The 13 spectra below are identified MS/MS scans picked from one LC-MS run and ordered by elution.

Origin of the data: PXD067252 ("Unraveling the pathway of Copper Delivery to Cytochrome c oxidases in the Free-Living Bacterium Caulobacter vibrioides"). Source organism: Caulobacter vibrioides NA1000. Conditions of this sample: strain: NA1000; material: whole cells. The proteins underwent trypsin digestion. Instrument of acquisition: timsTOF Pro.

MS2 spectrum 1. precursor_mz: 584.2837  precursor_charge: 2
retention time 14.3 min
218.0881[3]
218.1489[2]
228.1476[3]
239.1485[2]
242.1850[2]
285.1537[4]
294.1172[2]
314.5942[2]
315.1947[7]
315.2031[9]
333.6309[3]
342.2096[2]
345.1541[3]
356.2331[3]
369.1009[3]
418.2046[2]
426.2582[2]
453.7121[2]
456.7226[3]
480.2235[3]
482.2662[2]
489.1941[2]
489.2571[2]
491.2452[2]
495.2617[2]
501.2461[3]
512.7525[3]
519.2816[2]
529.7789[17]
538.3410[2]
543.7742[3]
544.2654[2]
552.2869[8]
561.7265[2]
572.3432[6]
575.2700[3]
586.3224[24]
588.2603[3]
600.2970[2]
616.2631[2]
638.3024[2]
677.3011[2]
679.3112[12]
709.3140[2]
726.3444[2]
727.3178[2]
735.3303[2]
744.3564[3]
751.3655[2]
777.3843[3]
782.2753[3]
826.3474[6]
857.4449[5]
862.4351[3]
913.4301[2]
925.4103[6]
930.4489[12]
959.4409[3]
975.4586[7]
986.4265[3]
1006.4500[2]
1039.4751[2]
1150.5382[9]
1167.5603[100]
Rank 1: KNVM(ox)GGFNER (fairly high)
Modified residues: oxidation on M4; Intensity explained: 13%; Order not shown by the fragments: G5-F7, N8-R10
Ions assigned: 342.2096 -> b3 | 418.2046 -> y3 | 482.2662 -> b5-CH4SO | 489.2571 -> b4 | 575.2700 -> prec-H2O++ | 679.3112 -> y6 | 826.3474 -> y7 | 925.4103 -> y8 | 975.4586 -> y9-CH4SO | 1039.4751 -> y9

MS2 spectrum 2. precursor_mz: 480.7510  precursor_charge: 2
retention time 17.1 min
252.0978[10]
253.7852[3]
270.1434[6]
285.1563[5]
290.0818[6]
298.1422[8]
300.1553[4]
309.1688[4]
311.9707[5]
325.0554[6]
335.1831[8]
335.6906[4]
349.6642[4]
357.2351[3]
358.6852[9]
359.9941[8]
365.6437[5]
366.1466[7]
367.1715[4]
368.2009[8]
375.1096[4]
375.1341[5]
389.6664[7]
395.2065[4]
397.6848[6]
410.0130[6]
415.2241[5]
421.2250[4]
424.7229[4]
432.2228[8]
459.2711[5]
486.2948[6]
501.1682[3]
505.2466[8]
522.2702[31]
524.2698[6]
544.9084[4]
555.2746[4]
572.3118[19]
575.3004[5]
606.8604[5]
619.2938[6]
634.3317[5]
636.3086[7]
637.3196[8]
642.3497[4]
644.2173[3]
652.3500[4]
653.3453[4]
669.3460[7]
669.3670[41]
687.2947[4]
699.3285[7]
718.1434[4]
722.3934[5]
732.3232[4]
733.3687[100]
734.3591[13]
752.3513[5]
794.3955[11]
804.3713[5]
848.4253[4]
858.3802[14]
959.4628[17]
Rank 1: LNPNTVM(ox)R (high)
Modified residues: oxidation on M7; Intensity explained: 39%; Order not shown by the fragments: L1-N2, V6-R8
Ions assigned: 421.2250 -> y3 | 505.2466 -> y4-NH3 | 522.2702 -> y4 | 572.3118 -> y5-CH4SO | 619.2938 -> y5-NH3 | 636.3086 -> y5 | 669.3670 -> y6-CH4SO | 733.3687 -> y6

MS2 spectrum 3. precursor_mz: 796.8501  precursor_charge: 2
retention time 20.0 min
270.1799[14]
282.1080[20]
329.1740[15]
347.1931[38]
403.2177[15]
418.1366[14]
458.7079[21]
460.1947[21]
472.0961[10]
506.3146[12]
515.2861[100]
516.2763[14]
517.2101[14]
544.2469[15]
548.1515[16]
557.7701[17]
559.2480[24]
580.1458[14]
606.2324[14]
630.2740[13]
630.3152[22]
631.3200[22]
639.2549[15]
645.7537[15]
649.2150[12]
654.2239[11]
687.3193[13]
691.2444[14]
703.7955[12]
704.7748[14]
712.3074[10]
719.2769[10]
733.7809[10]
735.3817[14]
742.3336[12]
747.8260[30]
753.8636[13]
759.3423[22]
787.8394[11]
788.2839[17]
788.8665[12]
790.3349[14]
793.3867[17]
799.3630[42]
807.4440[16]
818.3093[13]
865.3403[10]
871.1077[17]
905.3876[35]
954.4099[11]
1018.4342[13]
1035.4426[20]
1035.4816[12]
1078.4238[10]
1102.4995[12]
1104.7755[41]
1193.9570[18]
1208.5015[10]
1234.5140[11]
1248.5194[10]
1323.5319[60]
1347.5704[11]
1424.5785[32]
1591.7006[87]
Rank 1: VAVC(cam)EQM(ox)EDPAEAK (high)
Modified residues: carbamidomethylation on C4 and oxidation on M7; Intensity explained: 27%; Order not shown by the fragments: V1-V3, C4-E5, P10-A11, E12-K14
Ions assigned: 270.1799 -> b3 | 347.1931 -> y3 | 515.2861 -> y5 | 517.2101 -> VC(cam)EQ internal | 559.2480 -> b5 | 630.3152 -> y6 | 687.3193 -> b6 | 742.3336 -> y7-NH3 | 759.3423 -> y7 | 787.8394 -> prec-H2O++ | 1078.4238 -> b9 | 1323.5319 -> y11

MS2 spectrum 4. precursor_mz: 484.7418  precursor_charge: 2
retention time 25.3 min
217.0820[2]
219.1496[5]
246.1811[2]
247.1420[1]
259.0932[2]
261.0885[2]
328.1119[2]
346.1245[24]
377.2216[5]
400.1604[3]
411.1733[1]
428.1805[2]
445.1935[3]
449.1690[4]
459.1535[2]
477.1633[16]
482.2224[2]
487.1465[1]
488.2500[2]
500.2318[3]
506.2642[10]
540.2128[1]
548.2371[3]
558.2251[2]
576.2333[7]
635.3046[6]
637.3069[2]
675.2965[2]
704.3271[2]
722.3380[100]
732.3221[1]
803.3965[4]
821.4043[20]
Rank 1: FVSEEMVK (high)
Modified residues: none; Intensity explained: 86%; Order not shown by the fragments: V7-K8
Ions assigned: 217.0820 -> SE internal | 219.1496 -> a2 | 246.1811 -> y2 | 247.1420 -> b2 | 259.0932 -> EE internal | 261.0885 -> EM internal | 328.1119 -> SEE-H2O internal | 346.1245 -> SEE internal | 377.2216 -> y3 | 445.1935 -> VSEE internal | 477.1633 -> SEEM internal | 488.2500 -> y4-H2O | 506.2642 -> y4 | 635.3046 -> y5 | 704.3271 -> y6-H2O | 722.3380 -> y6 | 803.3965 -> y7-H2O | 821.4043 -> y7

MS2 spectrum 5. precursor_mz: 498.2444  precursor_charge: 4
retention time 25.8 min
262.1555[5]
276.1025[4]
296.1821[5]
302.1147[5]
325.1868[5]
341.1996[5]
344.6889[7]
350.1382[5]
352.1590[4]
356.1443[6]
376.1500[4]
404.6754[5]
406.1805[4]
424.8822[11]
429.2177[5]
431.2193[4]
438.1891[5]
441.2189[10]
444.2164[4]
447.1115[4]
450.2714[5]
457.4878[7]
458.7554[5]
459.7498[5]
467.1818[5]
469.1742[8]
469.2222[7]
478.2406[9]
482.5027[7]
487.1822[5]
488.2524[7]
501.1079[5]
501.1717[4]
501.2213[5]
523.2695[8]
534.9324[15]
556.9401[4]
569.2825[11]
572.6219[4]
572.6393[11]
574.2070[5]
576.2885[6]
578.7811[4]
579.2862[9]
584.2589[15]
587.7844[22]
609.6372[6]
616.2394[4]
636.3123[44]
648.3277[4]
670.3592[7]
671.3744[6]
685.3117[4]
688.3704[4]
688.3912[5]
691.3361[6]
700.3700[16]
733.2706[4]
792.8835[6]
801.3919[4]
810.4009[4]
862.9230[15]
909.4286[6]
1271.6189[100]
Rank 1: M(ox)QIDSKPEELDEIDRR (fairly high)
Modified residues: oxidation on M1; Intensity explained: 49%; Order not shown by the fragments: M1-Q2, D4-S5, E9-D11, E12-R16
Ions assigned: 276.1025 -> b2 | 325.1868 -> b3-CH4SO | 344.6889 -> y5++ | 356.1443 -> PEE internal | 429.2177 -> y3-NH3 | 487.1822 -> b4-NH3 | 523.2695 -> y8++ | 574.2070 -> b5-NH3 | 578.7811 -> y9-H2O++ | 584.2589 -> PEELD internal | 587.7844 -> y9++ | 636.3123 -> y10++ | 670.3592 -> y5-H2O | 688.3704 -> y5 | 700.3700 -> y11++ | 792.8835 -> y13-NH3++ | 801.3919 -> y13++ | 1271.6189 -> y10

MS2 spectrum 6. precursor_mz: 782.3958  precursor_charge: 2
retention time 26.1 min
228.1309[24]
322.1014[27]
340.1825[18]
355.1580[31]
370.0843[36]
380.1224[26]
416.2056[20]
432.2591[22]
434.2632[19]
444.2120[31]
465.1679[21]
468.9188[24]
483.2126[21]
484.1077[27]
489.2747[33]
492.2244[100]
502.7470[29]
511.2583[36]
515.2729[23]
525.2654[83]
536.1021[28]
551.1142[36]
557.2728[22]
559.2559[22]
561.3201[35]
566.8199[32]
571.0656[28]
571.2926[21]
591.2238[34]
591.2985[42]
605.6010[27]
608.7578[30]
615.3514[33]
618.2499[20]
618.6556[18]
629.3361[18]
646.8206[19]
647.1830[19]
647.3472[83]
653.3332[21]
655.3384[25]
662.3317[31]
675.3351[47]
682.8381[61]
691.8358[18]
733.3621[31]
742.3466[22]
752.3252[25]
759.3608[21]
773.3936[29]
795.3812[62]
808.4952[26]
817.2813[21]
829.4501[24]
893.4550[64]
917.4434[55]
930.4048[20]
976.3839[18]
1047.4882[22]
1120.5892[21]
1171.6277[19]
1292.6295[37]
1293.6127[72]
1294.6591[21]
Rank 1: TVAGDVQVM(ox)SAGSGIR (fairly high)
Modified residues: oxidation on M9; Intensity explained: 29%; Order not shown by the fragments: T1-A3, G4-D5, V8-M9, S10-A11, S13-R16
Ions assigned: 432.2591 -> y4 | 444.2120 -> b5 | 489.2747 -> y5 | 502.7470 -> y10-NH3++ | 511.2583 -> y10++ | 525.2654 -> b6-H2O | 629.3361 -> y7-H2O | 646.8206 -> y13++ | 647.3472 -> y7 | 653.3332 -> b7-H2O | 773.3936 -> prec-H2O++ | 893.4550 -> y9 | 917.4434 -> b9 | 1120.5892 -> y11 | 1292.6295 -> y13

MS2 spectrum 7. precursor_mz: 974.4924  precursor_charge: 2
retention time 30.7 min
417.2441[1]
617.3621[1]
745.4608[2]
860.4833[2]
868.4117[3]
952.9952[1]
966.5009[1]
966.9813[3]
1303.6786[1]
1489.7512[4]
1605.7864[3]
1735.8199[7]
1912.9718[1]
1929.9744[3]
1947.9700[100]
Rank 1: LVMDGENTEVDKTVIER (fairly high)
Modified residues: none; Intensity explained: 91%; Order not shown by the fragments: L1-V2, M3-D4, G5-E6, N7-V10, T13-V14, I15-R17
Ions assigned: 417.2441 -> y3 | 617.3621 -> y5 | 745.4608 -> y6 | 860.4833 -> y7 | 868.4117 -> y15++ | 1303.6786 -> y11 | 1489.7512 -> y13 | 1735.8199 -> y15 | 1947.9700 -> prec

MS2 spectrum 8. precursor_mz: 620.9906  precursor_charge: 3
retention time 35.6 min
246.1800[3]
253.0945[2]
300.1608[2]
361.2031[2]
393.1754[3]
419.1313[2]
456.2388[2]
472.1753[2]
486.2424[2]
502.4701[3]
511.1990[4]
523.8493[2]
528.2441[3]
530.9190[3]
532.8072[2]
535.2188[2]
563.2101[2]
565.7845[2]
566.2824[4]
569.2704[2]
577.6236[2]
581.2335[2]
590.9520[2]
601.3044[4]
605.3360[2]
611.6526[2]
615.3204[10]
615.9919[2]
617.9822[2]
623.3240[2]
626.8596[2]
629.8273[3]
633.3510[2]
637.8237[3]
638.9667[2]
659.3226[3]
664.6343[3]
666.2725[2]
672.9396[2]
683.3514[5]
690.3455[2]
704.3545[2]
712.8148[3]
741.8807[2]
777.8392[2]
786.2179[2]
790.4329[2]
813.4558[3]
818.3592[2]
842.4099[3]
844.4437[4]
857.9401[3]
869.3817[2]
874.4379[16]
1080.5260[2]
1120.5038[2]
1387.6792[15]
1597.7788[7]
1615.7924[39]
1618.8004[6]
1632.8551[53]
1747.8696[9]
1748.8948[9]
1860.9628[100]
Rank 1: IDGPLHDRPEWLADVK (fairly high)
Modified residues: none; Intensity explained: 62%; Order not shown by the fragments: G3-L5, H6-E10, W11-A13
Ions assigned: 246.1800 -> y2 | 361.2031 -> y3 | 565.7845 -> b10++ | 615.3204 -> prec-NH3+++ | 683.3514 -> y11++ | 741.8807 -> b13-H2O++ | 857.9401 -> b15++ | 874.4379 -> y15++ | 1597.7788 -> b14-H2O | 1615.7924 -> b14 | 1632.8551 -> y14 | 1747.8696 -> y15 | 1860.9628 -> prec

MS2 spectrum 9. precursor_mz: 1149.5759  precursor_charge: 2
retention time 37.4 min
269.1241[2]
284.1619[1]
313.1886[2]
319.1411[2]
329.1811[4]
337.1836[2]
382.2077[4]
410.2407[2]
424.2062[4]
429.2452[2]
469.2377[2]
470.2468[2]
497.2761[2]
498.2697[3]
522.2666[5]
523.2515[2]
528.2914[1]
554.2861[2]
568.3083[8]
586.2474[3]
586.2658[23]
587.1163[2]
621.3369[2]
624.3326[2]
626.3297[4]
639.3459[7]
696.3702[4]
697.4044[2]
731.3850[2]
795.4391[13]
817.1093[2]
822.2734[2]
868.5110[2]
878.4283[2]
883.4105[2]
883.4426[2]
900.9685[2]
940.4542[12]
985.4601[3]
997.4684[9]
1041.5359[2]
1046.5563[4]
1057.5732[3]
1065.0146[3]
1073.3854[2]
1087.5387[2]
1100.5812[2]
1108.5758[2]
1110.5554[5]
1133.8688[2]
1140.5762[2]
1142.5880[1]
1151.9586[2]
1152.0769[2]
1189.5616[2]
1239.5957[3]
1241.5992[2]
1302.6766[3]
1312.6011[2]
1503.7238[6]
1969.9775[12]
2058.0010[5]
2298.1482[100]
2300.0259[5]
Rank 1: AVASPAAAGVTYELGGPTVYTM(ox)R (high)
Modified residues: oxidation on M22; Intensity explained: 69%; Order not shown by the fragments: A1-S4, P5-A6, T11-Y12, P17-V19, Y20-R23
Ions assigned: 329.1811 -> b4 | 497.2761 -> b6 | 522.2666 -> y4-CH4SO | 568.3083 -> b7 | 586.2658 -> y4 | 621.3369 -> b8-H2O | 639.3459 -> b8 | 696.3702 -> b9 | 795.4391 -> b10 | 883.4426 -> y7 | 940.4542 -> y8 | 997.4684 -> y9 | 1041.5359 -> b12-H2O | 1046.5563 -> y10-CH4SO | 1110.5554 -> y10 | 1140.5762 -> prec-H2O++ | 1239.5957 -> y11 | 1503.7238 -> y13 | 1969.9775 -> y19 | 2298.1482 -> prec

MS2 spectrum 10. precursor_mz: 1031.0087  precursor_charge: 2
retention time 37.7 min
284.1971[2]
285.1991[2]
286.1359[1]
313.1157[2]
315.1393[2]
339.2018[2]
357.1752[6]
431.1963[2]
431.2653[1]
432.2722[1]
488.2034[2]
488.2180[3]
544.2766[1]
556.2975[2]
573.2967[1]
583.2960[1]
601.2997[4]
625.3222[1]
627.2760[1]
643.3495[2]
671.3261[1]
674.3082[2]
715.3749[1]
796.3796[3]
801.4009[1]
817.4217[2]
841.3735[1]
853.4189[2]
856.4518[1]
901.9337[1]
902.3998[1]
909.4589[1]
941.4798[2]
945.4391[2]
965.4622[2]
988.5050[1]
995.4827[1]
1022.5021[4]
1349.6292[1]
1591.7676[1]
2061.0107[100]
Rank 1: ADLGIMISASHNSFADNGIK (fairly high)
Modified residues: none; Intensity explained: 74%; Order not shown by the fragments: D2-G4, S8-H11, N12-D16, N17-K20
Ions assigned: 357.1752 -> b4 | 431.2653 -> y4 | 583.2960 -> b6-H2O | 601.2997 -> b6 | 674.3082 -> y13++ | 796.3796 -> y15++ | 941.4798 -> b10-H2O | 965.4622 -> y9 | 995.4827 -> y19++ | 1022.5021 -> prec-NH3++ | 1591.7676 -> y15 | 2061.0107 -> prec

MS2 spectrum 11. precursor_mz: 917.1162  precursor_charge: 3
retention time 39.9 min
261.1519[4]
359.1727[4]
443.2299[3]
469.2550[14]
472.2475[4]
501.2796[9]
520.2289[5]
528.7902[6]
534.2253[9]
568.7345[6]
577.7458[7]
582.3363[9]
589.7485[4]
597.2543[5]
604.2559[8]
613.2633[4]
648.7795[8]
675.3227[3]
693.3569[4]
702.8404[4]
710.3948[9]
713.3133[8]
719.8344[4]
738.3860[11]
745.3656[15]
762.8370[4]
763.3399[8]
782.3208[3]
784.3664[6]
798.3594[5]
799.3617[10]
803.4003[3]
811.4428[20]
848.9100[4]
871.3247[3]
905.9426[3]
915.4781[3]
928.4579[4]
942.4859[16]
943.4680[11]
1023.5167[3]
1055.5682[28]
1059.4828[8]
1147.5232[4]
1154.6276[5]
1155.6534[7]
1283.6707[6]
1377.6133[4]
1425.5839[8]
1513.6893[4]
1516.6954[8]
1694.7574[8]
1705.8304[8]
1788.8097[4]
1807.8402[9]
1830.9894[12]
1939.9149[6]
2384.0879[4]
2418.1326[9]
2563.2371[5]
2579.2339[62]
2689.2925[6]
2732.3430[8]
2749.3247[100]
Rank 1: GIPVDM(ox)HEGEGVSAAEVIMTQLHAGGK (fairly high)
Modified residues: oxidation on M6; Intensity explained: 52%; Order not shown by the fragments: G1-I2, P3-A15, G25-K27
Ions assigned: 261.1519 -> y3 | 469.2550 -> y5 | 582.3363 -> y6 | 693.3569 -> y7-NH3 | 710.3948 -> y7 | 798.3594 -> b16++ | 811.4428 -> y8 | 942.4859 -> y9 | 1055.5682 -> y10 | 1154.6276 -> y11 | 1283.6707 -> y12 | 1377.6133 -> b14-H2O | 1694.7574 -> b17 | 1807.8402 -> b18 | 2418.1326 -> b23 | 2579.2339 -> y25 | 2749.3247 -> prec

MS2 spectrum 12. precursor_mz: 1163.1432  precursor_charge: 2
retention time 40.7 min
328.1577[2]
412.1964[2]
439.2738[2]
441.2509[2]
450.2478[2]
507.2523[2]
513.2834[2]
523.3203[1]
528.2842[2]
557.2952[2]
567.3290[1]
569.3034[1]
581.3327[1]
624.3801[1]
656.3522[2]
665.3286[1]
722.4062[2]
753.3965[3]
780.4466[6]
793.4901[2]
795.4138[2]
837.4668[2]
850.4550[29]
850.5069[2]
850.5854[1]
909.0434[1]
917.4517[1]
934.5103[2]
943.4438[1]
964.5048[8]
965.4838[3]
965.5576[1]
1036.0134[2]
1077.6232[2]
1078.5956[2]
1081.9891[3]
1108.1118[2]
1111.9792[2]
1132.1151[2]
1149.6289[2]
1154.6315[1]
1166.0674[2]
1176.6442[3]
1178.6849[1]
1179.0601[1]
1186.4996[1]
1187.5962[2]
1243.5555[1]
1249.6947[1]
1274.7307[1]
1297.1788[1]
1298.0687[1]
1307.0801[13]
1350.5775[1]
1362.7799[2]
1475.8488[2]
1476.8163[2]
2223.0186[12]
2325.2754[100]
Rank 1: IAAGQAGPLGEALVLNPPGAGPQAR (fairly high)
Modified residues: none; Intensity explained: 62%; Order not shown by the fragments: I1-Q5, A6-G7, P8-L13, V14-L15, G19-A20, G21-R25
Ions assigned: 441.2509 -> b5 | 528.2842 -> y5 | 569.3034 -> b7 | 581.3327 -> PLGEAL internal | 656.3522 -> y7 | 753.3965 -> y8 | 850.4550 -> y9 | 934.5103 -> y20-NH3++ | 964.5048 -> y10 | 1149.6289 -> b13 | 1154.6315 -> prec-NH3++ | 1176.6442 -> y12 | 1475.8488 -> b16 | 2325.2754 -> prec

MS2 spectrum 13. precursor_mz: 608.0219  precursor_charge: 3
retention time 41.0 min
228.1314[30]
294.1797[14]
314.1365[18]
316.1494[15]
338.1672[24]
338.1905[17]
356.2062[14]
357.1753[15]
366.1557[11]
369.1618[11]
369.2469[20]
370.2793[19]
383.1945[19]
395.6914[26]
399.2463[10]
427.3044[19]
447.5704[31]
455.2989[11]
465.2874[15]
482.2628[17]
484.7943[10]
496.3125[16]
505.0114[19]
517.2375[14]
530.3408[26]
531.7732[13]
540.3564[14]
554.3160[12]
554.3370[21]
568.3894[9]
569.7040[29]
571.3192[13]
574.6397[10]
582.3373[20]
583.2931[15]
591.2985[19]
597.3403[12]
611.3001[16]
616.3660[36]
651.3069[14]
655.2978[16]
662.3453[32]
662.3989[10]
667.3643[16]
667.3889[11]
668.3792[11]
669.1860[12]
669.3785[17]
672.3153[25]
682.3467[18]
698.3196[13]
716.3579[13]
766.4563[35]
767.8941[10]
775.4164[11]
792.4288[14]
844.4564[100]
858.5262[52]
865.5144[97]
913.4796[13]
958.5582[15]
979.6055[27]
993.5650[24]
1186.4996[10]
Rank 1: KGVAVPDVVIPMSPLTAK (fairly high)
Modified residues: none; Intensity explained: 25%; Order not shown by the fragments: K1-V5, P6-D7, P11-M12, S13-K18
Ions assigned: 383.1945 -> AVPD internal | 427.3044 -> a5 | 455.2989 -> b5 | 616.3660 -> y6 | 667.3889 -> b7 | 766.4563 -> b8 | 844.4564 -> y8 | 865.5144 -> b9